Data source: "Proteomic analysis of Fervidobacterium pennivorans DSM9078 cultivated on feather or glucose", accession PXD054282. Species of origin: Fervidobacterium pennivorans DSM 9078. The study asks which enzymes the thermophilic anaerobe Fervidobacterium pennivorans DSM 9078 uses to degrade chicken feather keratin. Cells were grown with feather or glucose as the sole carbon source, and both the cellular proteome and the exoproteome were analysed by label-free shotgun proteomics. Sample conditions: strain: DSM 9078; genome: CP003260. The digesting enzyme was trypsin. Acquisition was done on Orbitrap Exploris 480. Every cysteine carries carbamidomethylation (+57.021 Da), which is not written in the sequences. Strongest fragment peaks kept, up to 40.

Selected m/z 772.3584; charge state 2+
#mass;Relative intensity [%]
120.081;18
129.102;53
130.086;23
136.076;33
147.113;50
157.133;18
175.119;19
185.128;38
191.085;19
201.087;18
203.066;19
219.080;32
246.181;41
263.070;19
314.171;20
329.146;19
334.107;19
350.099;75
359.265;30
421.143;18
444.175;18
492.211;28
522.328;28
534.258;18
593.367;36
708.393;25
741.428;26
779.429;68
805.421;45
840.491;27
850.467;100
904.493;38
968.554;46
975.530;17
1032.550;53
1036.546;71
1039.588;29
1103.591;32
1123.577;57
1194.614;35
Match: SDM[Oxidation]ASWAADAYIVK
Reliability: 0.99
Modified residues: oxidation on M3 | Elemental formula: C68H102N16O23S | Calculated mass: 1542.7024 Da | Share of listed intensity explained: 64% | Backbone bonds with an ion: 12 of 13 | Precursor neutral mass: 1542.702 Da | Residues the ladder does not order: S1-D2
Ion assignments:
- y8, 850.467
- b3, 350.099
- y9, 1036.546
- y7, 779.429
- y10, 1123.577
- y1-H2O, 129.102
- y1, 147.113
- y2, 246.181
- y5, 593.367
- y11, 1194.614
- Y immonium, 136.076
- int M[Oxidation]A, 219.080
- y3, 359.265
- y4, 522.328
- y6, 708.393
- y1-NH3, 130.086
- b2, 203.066
- int AADA, 329.146
- int DM[Oxidation]A, 334.107
- int M[Oxidation]A-CO, 191.085
- int DM[Oxidation], 263.070
- b5-CH4SO, 444.175
- b4, 421.143